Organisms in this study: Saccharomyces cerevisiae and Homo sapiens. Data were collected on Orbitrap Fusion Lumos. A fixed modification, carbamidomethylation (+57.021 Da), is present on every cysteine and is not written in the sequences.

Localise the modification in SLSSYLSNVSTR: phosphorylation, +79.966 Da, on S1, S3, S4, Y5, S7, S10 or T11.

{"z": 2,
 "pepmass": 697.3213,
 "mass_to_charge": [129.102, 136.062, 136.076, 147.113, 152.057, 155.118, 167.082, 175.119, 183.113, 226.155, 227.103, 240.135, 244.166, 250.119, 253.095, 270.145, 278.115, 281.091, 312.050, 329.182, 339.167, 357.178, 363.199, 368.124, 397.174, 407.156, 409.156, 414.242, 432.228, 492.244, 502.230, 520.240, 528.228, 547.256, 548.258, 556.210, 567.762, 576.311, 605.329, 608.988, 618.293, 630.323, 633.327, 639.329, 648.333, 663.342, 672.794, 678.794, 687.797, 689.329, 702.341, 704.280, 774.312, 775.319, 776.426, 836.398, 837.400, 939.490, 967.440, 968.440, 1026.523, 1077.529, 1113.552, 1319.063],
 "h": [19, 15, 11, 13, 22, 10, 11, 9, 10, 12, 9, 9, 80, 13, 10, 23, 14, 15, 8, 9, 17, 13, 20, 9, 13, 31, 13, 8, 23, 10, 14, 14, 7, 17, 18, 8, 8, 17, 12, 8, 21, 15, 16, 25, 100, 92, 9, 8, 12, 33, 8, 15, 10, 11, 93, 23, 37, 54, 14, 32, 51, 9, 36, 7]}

S(+79.97)LSSYLSNVSTR, with S1 as the site. S1 fits b2 at 281.091 and y10 at 1113.552; the alternative, S3, fails to. The signal assigned to b2 at 281.091, y9 at 1026.523 and y10 at 1113.552 is compatible with S1 and not with S4. Supporting ion data: y8 at 939.490, y9 at 1026.523 and y10 at 1113.552. Fit: S1, not Y5.

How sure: 99%
Fragment assignments: prec-98^2+ at 648.333; y7 at 776.426; y6 at 663.342; y8 at 939.490; y9 at 1026.523; y10 at 1113.552; b3-98 at 270.145; y3 at 363.199; y5 at 576.311; b6-98 at 633.327; b2 at 281.091; b5-98 at 520.240; b4-98 at 357.178; immonium Y at 136.076; b2-98 at 183.113; a2 at 253.095; b3 at 368.124; y1 at 175.119; int. LSNV at 414.242